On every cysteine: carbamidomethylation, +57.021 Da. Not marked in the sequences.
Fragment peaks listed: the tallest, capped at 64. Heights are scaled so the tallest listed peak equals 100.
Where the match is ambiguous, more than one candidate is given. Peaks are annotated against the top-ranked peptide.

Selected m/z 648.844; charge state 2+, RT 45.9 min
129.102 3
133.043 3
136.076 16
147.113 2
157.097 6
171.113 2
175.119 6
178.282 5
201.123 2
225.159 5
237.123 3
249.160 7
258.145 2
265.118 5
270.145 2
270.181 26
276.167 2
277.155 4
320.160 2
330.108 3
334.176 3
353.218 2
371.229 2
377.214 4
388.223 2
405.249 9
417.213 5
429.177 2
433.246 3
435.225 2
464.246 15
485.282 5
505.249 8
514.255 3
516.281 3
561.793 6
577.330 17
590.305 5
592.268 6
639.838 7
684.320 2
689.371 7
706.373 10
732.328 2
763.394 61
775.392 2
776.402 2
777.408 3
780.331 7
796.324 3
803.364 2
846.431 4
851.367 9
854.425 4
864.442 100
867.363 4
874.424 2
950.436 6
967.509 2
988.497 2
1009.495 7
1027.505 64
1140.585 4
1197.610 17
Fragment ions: y1 = 175.119, y2 = 276.167, y3 = 377.214, y4 = 464.246, y5 = 577.330, y6 = 706.373, y7 = 763.394, y8 = 864.442, y9 = 1027.505, y9++ = 514.255, y10 = 1140.585, y11 = 1197.610, b2 = 157.097, b3 = 270.181, b4 = 433.246, y8-H2O = 846.431, y9-H2O = 1009.495, y9-H2O++ = 505.249, y10-H2O++ = 561.793, y11-H2O++ = 590.305, b5-H2O = 516.281, a2 = 129.102, a4 = 405.249, precursor-H2O++ = 639.838, int GL = 171.113, int IS = 201.123, int YT-CO = 237.123, int LY-CO = 249.160, int YT = 265.118, int LY = 277.155, int GLY = 334.176, int GLYT = 435.225, Y immonium = 136.076
What it could be:
1) VGLYTGEISTTR - 0.99
Mods: none | Molecular formula: C56H93N15O20 | Precursor neutral mass: 1295.673 Da | Residues the ladder does not order: none

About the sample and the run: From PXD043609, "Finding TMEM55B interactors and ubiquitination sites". Derived from Homo sapiens. Recorded for this sample: strain: U2OS; material: cells; genotype: overexpression of TMEM55B-GFP; extract: GFP immunoprecipitation, gel bands. The proteins had been digested by trypsin. Spectra were recorded on Orbitrap Fusion Lumos using HCD fragmentation.